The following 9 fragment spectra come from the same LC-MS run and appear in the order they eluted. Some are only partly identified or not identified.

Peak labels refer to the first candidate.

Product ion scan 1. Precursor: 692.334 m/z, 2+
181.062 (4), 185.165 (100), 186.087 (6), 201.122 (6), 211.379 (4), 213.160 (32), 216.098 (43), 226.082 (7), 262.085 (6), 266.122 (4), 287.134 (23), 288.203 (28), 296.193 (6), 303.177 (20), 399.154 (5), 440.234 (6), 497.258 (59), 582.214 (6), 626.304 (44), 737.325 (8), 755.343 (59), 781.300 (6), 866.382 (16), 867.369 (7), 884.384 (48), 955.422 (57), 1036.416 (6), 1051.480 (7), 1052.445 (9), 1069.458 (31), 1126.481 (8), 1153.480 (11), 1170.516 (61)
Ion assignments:
303.177 → y2 +QR
440.234 → y3 +H
497.258 → y4 +G
626.304 → y5 +E
755.343 → y6 +E
884.384 → y7 +E
955.422 → y8 +A
1069.458 → y9 +N
1170.516 → y10 +T
213.160 → b2 +LV
737.325 → y6-H2O
866.382 → y7-H2O
867.369 → y7-NH3
1052.445 → y9-NH3
1153.480 → y10-NH3
296.193 → b3-H2O
185.165 → a2
186.087 → int NA
201.122 → int VT
216.098 → int TN
266.122 → int HQ
287.134 → int TNA
Best match: LVTNAEEEGHQR isolated at M+1
Confidence: 99%
Modifications: none

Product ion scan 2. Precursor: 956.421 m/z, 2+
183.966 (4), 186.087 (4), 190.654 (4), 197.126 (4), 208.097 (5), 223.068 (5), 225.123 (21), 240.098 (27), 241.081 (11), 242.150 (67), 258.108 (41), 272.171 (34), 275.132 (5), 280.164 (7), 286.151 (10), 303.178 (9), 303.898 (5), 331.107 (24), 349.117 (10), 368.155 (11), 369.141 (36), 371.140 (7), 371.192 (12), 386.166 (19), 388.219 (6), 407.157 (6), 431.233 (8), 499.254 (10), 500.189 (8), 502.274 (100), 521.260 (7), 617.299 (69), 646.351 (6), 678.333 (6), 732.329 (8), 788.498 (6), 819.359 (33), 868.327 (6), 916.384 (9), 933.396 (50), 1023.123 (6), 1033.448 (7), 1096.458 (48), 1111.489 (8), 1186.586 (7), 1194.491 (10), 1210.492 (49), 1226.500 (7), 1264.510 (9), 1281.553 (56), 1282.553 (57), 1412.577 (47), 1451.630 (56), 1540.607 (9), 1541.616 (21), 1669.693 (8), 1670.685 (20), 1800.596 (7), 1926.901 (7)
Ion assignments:
303.178 → y2 +QR
431.233 → y3 +Q
502.274 → y4 +A
617.299 → y5 +D
732.329 → y6 +D
819.359 → y7 +S
933.396 → y8 +N
1096.458 → y9 +Y
1210.492 → y10 +N
1281.553 → y11 +A
1412.577 → y12 +M
1669.693 → y14 +EQ
242.150 → b2 +IQ
371.192 → b3 +E
499.254 → b4 +Q
286.151 → y2-NH3
916.384 → y8-NH3
1264.510 → y11-NH3
225.123 → b2-NH3
186.087 → int AN
240.098 → int QE-H2O
258.108 → int QE
368.155 → int QEQ-H2O
386.166 → int QEQ
1282.553 → y11 isotope
1670.685 → y14 isotope
Best match: IQEQMANYNSDDAQQR isolated at M+1
Confidence: 99%
Modifications: none

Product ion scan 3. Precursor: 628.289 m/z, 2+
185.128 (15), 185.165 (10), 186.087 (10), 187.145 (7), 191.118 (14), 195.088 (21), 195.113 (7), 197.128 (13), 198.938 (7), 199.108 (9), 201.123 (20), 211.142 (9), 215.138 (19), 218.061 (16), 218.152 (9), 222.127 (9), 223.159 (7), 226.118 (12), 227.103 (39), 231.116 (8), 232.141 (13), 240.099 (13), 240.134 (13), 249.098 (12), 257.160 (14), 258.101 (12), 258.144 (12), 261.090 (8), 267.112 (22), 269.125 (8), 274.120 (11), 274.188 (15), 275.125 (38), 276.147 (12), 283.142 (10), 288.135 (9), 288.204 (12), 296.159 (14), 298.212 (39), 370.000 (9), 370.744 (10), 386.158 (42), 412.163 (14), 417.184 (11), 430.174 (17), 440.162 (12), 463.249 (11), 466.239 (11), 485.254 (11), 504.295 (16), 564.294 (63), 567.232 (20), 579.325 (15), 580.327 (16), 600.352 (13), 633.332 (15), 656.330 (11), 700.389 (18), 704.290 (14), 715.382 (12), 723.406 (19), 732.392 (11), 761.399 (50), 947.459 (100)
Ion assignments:
274.188 → y2 +VR
504.295 → y4 +MV
633.332 → y5 +E
761.399 → y6 +Q
947.459 → y8 +GE
257.160 → y2-NH3
Best match: FC(cam)GEQEMVVR isolated at M+1
Confidence: 99%
Modifications: carbamidomethylation on C2

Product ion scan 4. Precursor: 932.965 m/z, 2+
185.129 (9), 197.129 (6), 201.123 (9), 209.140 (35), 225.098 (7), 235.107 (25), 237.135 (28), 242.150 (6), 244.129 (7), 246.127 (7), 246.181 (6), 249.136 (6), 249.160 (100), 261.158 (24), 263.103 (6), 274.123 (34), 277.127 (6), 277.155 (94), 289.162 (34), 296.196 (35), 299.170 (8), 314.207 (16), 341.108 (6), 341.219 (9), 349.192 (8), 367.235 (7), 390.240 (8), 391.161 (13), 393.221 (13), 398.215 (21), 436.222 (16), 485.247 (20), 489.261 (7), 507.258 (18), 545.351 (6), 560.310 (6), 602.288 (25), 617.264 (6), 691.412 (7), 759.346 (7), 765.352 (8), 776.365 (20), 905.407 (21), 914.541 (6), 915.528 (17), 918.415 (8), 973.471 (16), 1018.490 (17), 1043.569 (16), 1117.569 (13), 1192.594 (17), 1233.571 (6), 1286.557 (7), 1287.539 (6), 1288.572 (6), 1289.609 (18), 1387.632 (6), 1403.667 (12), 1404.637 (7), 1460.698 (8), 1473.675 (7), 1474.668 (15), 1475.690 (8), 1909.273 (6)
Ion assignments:
261.158 → y2 +NK
398.215 → y3 +H
485.247 → y4 +S
776.365 → y7 +GSF
905.407 → y8 +E
1018.490 → y9 +I
1117.569 → y10 +V
1289.609 → y12 +GD
1404.637 → y13 +N(deam)
1475.690 → y14 +A
277.155 → b2 +LY
390.240 → b3 +L
244.129 → y2-NH3
759.346 → y7-NH3
1387.632 → y13-NH3
249.160 → a2
185.129 → int LA
225.098 → int SH
235.107 → int SF
Best match: LYLAN(deam)GDVIEGSFSHNK
Confidence: 50%
Other possibilities: LYLANGDVIEGSFSHNK isolated at M+1 (confidence 40%)
The 1 Da shift has two readings: isotope or deamidation.

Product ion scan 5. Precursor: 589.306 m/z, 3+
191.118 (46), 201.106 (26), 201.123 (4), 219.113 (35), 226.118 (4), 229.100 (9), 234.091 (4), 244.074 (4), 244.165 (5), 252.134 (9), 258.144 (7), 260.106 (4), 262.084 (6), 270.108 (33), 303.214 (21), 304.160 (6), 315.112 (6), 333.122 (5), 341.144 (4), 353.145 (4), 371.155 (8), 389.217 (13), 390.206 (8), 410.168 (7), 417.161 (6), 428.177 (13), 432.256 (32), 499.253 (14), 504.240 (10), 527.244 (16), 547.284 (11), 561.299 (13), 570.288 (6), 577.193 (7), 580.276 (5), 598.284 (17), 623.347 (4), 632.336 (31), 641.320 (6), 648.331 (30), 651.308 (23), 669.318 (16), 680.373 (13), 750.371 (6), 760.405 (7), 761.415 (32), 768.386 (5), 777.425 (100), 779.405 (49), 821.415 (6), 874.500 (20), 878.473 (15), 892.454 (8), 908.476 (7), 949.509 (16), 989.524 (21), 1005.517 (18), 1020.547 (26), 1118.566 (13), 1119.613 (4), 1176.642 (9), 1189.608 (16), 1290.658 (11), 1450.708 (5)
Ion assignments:
303.214 → y2 +RK
432.256 → y3 +E
561.299 → y4 +E
632.336 → y5 +A
779.405 → y6 +F
390.206 → y6^2
878.473 → y7 +V
949.509 → y8 +A
1020.547 → y9 +A
1119.613 → y10 +V
1176.642 → y11 +G
219.113 → b2 +FA
191.118 → a2
226.118 → int APG
258.144 → int TGV
270.108 → int PGD
341.144 → int APGD
371.155 → int PGDT
389.217 → int AAVF
428.177 → int PGDTG
527.244 → int PGDTGV
Best match: FAPGDTGVAAVFAEERK isolated at M+1
Confidence: 99%
Modifications: none

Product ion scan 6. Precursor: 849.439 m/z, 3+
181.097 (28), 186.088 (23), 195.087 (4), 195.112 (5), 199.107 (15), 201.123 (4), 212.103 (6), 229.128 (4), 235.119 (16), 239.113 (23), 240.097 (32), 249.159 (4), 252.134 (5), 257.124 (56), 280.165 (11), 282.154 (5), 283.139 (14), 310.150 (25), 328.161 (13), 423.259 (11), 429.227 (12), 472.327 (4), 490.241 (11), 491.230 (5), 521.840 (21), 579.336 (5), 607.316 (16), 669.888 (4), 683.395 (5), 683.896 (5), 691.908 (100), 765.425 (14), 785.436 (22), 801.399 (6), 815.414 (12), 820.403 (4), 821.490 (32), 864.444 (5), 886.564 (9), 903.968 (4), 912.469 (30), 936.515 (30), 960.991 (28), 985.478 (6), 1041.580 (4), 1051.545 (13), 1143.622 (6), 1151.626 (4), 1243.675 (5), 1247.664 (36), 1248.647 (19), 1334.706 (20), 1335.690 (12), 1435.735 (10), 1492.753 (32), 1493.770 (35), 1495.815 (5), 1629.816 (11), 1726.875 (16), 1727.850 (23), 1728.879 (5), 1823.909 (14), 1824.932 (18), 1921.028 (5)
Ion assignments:
472.327 → y4
821.490 → y7 +YSV
936.515 → y8 +D
1051.545 → y9 +D
1247.664 → y11 +PV
1334.706 → y12 +S
1435.735 → y13 +T
1492.753 → y14 +G
1629.816 → y15 +H
815.414 → y15^2
1726.875 → y16 +P
1823.909 → y17 +P
912.469 → y17^2
960.991 → y18^2 +P
186.088 → b2 +QG
257.124 → b3 +A
328.161 → b4 +A
903.968 → y17-NH3^2
239.113 → b3-H2O
240.097 → b3-NH3
310.150 → b4-H2O
607.316 → b7-H2O
229.128 → a3
181.097 → int PT-H2O
195.087 → int HG
195.112 → int PP
199.107 → int PT
201.123 → int TV
235.119 → int PH
429.227 → int PPPH
490.241 → int PPHGT
Best match: QGAAPTVPPPHGTSPVDDYSVLLAR isolated at M+1
Confidence: 99%
Modifications: none

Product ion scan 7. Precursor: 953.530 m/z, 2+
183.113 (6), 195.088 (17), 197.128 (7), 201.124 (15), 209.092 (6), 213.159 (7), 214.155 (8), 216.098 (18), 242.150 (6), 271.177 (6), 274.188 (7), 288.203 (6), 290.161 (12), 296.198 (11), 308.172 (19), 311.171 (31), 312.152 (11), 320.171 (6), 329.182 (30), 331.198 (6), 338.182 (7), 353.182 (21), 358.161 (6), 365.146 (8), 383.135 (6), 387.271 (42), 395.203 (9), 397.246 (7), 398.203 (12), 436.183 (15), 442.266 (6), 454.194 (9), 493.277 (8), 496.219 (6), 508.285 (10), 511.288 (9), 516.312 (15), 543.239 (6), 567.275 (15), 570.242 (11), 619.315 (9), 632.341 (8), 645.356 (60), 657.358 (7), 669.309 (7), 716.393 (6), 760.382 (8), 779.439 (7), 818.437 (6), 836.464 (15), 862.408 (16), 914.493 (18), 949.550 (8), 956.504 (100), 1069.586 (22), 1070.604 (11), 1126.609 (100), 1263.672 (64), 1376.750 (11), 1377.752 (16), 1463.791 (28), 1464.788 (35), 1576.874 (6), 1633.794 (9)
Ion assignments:
288.203 → y2 +LR
387.271 → y3 +V
516.312 → y4 +E
645.356 → y5 +E
760.382 → y6 +D
956.504 → y8 +PV
1069.586 → y9 +L
1126.609 → y10 +G
1263.672 → y11 +H
632.341 → y11^2
1376.750 → y12 +L
1463.791 → y13 +S
1576.874 → y14 +I
201.124 → b2 +LS
329.182 → b3 +Q
442.266 → b4 +I
779.439 → b7 +SLH
836.464 → b8 +G
949.550 → b9 +L
271.177 → y2-NH3
183.113 → b2-H2O
311.171 → b3-H2O
312.152 → b3-NH3
511.288 → b5-H2O
195.088 → int HG
197.128 → int PV
213.159 → int VL
214.155 → int QI-CO
216.098 → int SQ
242.150 → int QI
308.172 → int LHG
320.171 → int SLH-H2O
338.182 → int SLH
358.161 → int EEV
395.203 → int SLHG
570.242 → int PVDEE
669.309 → int PVDEEV
1377.752 → y12 isotope
1464.788 → y13 isotope
Best match: LSQISLHGLPVDEEVLR isolated at M+1
Confidence: 99%
Modifications: none

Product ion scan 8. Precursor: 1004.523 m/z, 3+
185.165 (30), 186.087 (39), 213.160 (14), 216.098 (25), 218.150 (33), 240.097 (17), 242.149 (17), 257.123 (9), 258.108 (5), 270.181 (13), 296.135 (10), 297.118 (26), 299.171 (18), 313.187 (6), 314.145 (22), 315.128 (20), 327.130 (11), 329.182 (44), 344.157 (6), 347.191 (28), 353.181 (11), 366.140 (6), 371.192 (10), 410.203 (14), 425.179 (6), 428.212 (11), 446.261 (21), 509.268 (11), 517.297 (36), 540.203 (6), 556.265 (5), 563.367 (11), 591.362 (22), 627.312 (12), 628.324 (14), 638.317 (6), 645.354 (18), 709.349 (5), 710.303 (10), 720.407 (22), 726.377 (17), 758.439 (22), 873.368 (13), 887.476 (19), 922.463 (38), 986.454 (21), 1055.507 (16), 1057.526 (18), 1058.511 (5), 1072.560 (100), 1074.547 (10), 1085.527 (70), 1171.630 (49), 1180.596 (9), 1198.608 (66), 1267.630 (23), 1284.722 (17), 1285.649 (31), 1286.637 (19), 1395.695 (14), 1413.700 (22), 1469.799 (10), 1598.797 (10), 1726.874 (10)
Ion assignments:
218.150 → y2 +AK
347.191 → y3 +E
446.261 → y4 +V
517.297 → y5 +A
645.354 → y6 +Q
758.439 → y7 +L
887.476 → y8 +E
1072.560 → y10 +GQ
1171.630 → y11 +V
1284.722 → y12 +L
1469.799 → y14 +GQ
213.160 → b2 +LV
270.181 → b3 +G
591.362 → b6 +LAH
720.407 → b7 +E
922.463 → b9 +SD
1085.527 → b10 +Y
1198.608 → b11 +L
1285.649 → b12 +S
1413.700 → b13 +Q
1598.797 → b15 +QG
329.182 → y3-H2O
628.324 → y6-NH3
1180.596 → b11-H2O
1267.630 → b12-H2O
1395.695 → b13-H2O
185.165 → a2
563.367 → a6
1057.526 → a10
186.087 → int QG
216.098 → int SQ
240.097 → int QE-H2O
242.149 → int QL
257.123 → int QQ
258.108 → int QE
297.118 → int GQE-H2O
299.171 → int GQL
313.187 → int LQA
314.145 → int QQG
315.128 → int GQE
344.157 → int SQQ
353.181 → int QEL-H2O
371.192 → int QEL
425.179 → int AHES
428.212 → int GQEL
Best match: LVGLAHESDYLSQQGQLVGQELQAVEAK isolated at M+1
Confidence: 98%
Modifications: none

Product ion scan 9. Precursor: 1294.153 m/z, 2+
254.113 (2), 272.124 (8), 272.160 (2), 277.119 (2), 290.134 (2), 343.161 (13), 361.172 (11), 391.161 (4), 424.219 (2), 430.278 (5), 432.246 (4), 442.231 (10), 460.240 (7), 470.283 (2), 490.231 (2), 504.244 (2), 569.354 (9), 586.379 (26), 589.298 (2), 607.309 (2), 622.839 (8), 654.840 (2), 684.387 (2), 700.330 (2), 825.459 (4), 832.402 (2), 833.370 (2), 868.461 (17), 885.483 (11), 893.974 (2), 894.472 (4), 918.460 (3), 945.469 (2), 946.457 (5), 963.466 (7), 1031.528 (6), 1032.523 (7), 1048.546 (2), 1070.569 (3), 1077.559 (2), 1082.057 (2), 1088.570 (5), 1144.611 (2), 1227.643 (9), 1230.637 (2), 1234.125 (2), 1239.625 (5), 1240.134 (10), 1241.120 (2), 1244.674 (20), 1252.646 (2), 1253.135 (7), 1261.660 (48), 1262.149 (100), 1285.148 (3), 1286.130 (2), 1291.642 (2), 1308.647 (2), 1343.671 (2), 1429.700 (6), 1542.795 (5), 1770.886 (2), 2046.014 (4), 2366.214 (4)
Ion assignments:
586.379 → y5
885.483 → y8 +PSD
1048.546 → y9 +Y
654.840 → y11^2 +M(ox)I
290.134 → b3 +TST
361.172 → b4 +A
460.240 → b5 +V
607.309 → b6 +F
963.466 → b9 +ENI
470.283 → y4-NH3
569.354 → y5-NH3
684.387 → y6-NH3
868.461 → y8-NH3
1031.528 → y9-NH3
1144.611 → y10-NH3
1244.674 → y11-CH4SO
1291.642 → y11-NH3
622.839 → y11-CH4SO^2
1234.125 → y22-H2O^2
272.124 → b3-H2O
343.161 → b4-H2O
442.231 → b5-H2O
589.298 → b6-H2O
833.370 → b8-NH3
945.469 → b9-H2O
946.457 → b9-NH3
432.246 → a5
1285.148 → precursor-NH3^2
272.160 → int TAV
391.161 → int FEN
490.231 → int VFEN
504.244 → int FENI
1032.523 → y9-NH3 isotope
Best match: TSTAVFENILSDM(ox)IYPSDVVGRR isolated at M+1
Confidence: 90%
Modifications: oxidation on M13

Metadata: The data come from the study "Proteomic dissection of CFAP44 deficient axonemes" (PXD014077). This one is from Leishmania mexicana MHOM/GT/2001/U1103. Sample details: strain: MHOM/GT/2001/U1103 Cas9 T7; material: flagellar skeletons (axonemes) of promastigotes; genotype: parental (Cas9 T7); extract: detergent- and salt-insoluble flagellar skeleton fraction. The protease used was trypsin. For these measurements the instrument was Q Exactive and fragmentation was done by HCD.